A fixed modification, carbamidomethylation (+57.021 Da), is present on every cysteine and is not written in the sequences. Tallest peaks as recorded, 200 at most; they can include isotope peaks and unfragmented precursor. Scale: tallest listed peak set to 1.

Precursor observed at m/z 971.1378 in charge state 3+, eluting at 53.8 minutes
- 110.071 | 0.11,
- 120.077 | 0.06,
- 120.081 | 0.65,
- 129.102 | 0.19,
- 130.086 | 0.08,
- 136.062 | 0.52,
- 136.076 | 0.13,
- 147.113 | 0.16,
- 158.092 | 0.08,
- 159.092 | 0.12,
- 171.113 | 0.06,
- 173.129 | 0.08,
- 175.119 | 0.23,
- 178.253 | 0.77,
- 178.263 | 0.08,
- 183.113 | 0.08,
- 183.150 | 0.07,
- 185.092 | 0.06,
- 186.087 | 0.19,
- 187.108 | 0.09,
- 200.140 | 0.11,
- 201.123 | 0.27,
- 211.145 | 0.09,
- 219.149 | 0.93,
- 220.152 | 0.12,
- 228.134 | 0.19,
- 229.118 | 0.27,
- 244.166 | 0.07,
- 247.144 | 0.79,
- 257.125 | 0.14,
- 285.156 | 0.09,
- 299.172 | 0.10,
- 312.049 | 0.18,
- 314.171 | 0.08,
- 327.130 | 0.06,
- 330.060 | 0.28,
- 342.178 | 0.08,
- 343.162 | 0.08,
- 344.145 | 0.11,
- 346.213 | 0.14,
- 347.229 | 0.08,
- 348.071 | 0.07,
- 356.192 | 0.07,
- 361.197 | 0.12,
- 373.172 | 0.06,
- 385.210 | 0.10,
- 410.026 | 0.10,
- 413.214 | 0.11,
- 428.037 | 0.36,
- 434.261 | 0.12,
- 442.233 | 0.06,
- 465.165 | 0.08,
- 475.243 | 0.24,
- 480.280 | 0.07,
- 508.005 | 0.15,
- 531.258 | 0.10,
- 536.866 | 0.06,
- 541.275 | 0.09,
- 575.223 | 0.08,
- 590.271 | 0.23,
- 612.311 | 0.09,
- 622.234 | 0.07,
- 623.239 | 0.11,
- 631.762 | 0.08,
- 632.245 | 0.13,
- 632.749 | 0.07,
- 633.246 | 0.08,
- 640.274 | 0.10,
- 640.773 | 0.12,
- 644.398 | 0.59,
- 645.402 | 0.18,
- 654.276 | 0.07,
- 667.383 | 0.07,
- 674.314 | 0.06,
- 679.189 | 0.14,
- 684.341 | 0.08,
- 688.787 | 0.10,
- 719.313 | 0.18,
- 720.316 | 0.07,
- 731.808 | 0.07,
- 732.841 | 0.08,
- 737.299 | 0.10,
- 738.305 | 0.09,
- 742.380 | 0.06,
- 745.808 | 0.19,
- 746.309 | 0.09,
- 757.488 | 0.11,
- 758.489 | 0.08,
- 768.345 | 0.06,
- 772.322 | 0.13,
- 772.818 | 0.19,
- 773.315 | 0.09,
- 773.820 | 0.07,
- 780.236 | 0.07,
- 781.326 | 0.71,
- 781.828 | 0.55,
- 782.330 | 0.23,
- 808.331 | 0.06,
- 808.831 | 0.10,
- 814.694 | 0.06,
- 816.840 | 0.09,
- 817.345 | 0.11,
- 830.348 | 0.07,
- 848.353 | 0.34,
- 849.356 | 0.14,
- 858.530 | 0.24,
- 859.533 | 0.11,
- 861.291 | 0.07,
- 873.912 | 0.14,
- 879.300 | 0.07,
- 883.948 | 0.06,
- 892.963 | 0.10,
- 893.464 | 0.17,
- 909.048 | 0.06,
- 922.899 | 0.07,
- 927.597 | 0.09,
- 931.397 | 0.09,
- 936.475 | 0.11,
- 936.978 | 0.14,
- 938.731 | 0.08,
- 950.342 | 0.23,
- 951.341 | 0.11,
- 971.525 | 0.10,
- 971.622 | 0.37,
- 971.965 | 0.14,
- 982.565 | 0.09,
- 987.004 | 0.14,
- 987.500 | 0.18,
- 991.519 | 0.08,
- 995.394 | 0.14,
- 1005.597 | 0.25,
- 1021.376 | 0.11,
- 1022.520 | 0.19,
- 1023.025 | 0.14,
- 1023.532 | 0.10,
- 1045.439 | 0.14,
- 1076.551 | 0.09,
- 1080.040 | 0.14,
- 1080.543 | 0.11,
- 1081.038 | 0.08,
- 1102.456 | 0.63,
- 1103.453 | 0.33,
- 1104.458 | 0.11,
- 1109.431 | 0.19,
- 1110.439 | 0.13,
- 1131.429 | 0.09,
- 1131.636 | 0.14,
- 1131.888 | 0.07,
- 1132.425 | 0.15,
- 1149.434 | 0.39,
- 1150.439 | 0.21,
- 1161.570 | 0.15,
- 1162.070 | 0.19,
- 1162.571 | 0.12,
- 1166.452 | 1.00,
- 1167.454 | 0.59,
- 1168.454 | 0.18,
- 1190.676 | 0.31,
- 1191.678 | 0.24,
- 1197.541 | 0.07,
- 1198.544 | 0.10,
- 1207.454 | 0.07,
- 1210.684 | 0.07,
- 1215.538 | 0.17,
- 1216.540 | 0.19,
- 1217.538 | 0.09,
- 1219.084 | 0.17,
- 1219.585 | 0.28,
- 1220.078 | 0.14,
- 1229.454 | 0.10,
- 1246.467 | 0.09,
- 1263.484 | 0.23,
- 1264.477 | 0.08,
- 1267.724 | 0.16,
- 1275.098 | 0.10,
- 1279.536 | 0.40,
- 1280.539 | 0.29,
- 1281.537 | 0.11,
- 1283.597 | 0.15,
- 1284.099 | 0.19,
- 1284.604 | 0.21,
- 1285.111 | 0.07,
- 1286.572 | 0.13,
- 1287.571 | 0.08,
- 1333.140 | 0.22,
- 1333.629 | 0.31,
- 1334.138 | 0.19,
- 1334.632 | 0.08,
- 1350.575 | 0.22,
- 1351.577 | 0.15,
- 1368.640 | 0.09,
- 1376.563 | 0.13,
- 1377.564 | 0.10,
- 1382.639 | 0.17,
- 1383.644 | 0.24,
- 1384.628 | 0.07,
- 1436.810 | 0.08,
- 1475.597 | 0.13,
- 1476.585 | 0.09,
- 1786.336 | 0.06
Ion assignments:
  147.113 y1+ +K
  347.229 y3+ +SL
  434.261 y4+ +S
  644.398 y6+ +PL
  757.488 y7+ +L
  858.530 y8+ +T
  1005.597 y9+ +F
  1190.676 y11+ +GQ
  1436.810 y13+ +FV
  892.963 y16++ +PND(na)
  936.475 y17++ +S
  987.004 y18++ +T
  1022.520 y19++ +A
  1080.040 y20++ +D
  1161.570 y21++ +Y
  1219.084 y22++ +D
  1283.597 y23++ +E
  1333.140 y24++ +V
  247.144 b2+ +FV
  346.213 b3+ +V
  1475.597 b13+
  129.102 y1-H2O+
  130.086 y1-NH3+
  883.948 y16-H2O++
  1275.098 y23-NH3++
  219.149 a2+
  285.156 VGQ internal
  344.145 VED internal
  385.210 PLSS internal
  465.165 DYDA internal
  120.081 imm. F
  136.076 imm. Y
  220.152 a2+ isotope
  645.402 y6+ isotope
  758.489 y7+ isotope
  859.533 y8+ isotope
  893.464 y16++ isotope
  936.978 y17++ isotope
  987.500 y18++ isotope
  1023.025 y19++ isotope
  1023.532 y19++ 2nd isotope
  1080.543 y20++ isotope
  1081.038 y20++ 2nd isotope
  1162.070 y21++ isotope
  1162.571 y21++ 2nd isotope
  1191.678 y11+ isotope
  1219.585 y22++ isotope
  1220.078 y22++ 2nd isotope
  1284.099 y23++ isotope
  1284.604 y23++ 2nd isotope
  1285.111 y23++ 3rd isotope
ID: FVVEDYDATSPNDFVGQFTLPLSSLK with a sodium ion in place of a proton (+21.982 Da); the site is not settled - 0.90
Protein: 1-phosphatidylinositol 4,5-bisphosphate phosphodiesterase delta-3 (PLCD3, Q8N3E9)
Species: Homo sapiens
Observed mass: 2910.392 Da

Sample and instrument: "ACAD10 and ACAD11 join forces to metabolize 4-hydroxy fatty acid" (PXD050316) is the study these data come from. The sample derives from Homo sapiens. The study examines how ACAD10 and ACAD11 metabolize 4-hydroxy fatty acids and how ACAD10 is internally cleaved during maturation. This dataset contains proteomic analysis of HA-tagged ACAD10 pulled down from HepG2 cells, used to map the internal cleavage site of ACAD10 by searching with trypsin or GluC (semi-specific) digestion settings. Experimental condition: material: cell lysate affinity pull-down; extract: anti-HA pull-down. Protease used: trypsin. The peptide ions were fragmented by HCD; the mass spectrometer was Orbitrap Fusion Lumos.